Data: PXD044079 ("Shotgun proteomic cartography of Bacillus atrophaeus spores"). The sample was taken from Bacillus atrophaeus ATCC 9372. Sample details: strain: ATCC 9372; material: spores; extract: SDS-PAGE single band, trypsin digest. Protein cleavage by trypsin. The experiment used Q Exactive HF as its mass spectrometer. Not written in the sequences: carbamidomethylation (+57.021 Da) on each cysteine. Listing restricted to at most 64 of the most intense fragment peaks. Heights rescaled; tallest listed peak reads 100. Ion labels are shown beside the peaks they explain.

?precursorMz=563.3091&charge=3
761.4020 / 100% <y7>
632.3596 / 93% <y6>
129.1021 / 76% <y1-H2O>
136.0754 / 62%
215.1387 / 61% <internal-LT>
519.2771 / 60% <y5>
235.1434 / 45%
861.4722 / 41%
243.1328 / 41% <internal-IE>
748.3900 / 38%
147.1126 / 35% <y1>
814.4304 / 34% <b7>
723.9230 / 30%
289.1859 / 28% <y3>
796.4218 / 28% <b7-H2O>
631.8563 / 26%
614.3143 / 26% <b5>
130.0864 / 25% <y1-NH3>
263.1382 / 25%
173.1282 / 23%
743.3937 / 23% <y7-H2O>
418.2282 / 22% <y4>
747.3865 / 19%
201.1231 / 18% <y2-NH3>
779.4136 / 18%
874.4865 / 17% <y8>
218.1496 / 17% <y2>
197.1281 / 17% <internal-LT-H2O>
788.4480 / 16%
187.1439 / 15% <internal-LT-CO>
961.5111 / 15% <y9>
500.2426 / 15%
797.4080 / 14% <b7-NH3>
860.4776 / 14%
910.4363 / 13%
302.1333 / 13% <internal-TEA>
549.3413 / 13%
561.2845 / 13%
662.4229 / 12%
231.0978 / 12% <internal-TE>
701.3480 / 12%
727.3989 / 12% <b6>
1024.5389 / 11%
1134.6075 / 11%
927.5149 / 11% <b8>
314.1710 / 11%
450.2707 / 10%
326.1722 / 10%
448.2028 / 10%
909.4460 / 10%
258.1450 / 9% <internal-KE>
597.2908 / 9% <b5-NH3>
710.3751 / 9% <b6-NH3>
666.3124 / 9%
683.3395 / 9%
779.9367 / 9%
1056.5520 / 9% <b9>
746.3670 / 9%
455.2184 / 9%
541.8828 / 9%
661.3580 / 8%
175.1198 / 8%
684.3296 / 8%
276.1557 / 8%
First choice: LKEQDLSIELTEAAK (confidence 98%)
Mass error: +0.9 ppm
Intensity explained: 59%
Measured neutral mass: 1686.905 Da